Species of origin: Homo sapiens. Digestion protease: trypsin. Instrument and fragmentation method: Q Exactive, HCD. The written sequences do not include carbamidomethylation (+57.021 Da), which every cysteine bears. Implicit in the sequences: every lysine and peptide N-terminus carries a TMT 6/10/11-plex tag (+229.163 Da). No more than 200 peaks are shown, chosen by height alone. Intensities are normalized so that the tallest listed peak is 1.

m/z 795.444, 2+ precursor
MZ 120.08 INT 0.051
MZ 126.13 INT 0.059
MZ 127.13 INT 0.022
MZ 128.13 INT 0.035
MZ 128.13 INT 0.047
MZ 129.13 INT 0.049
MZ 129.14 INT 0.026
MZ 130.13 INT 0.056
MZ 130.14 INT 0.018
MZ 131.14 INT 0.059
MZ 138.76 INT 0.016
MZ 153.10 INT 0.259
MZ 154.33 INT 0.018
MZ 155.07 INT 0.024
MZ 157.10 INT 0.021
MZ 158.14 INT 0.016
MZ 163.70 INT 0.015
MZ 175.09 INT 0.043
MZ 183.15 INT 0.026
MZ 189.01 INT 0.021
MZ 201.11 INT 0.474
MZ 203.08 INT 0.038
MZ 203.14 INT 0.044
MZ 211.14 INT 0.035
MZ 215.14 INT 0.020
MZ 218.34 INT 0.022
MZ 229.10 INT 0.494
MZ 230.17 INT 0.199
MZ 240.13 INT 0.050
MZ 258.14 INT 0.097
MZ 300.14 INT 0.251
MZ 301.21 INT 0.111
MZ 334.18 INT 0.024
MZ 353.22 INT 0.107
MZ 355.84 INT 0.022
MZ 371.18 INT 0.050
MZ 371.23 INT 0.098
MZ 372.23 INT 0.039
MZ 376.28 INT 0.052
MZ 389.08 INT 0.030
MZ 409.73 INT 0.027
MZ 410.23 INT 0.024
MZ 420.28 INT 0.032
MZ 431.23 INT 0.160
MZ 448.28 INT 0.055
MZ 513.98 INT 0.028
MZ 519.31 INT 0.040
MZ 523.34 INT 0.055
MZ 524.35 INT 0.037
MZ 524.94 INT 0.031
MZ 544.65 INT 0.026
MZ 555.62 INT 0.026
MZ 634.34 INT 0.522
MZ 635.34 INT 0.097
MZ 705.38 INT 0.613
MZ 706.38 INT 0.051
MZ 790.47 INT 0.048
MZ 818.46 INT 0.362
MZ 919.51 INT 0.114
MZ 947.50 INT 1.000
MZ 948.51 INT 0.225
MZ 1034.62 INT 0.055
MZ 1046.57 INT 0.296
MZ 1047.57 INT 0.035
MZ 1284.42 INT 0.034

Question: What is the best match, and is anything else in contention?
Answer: AFADALEVIPMAL
How sure: 99%

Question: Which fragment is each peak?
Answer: 947.50 [b7], 705.38 [b5], 634.34 [b4], 229.10 [int(PM)], 201.11 [int(PM-CO)], 818.46 [b6], 1046.57 [b8], 300.14 [int(PMA)], 948.51 [b7 13C], 230.17 [intact tag], 431.23 [y4], 919.51 [a7], 301.21 [b1], 635.34 [b4 13C], 131.14 [reporter], 126.13 [reporter], 130.13 [reporter], 448.28 [b2], 706.38 [b5 13C], 120.08 [immonium F], 129.13 [reporter], 790.47 [a6], 128.13 [reporter], 203.14 [y2], 175.09 [int(MA-CO)], 519.31 [b3], 203.08 [int(MA)], 1047.57 [b8 13C], 211.14 [int(IP)], 128.13 [reporter], 420.28 [a2], 129.14 [reporter], 183.15 [int(IP-CO)], 334.18 [y3], 127.13 [reporter], 130.14 [reporter]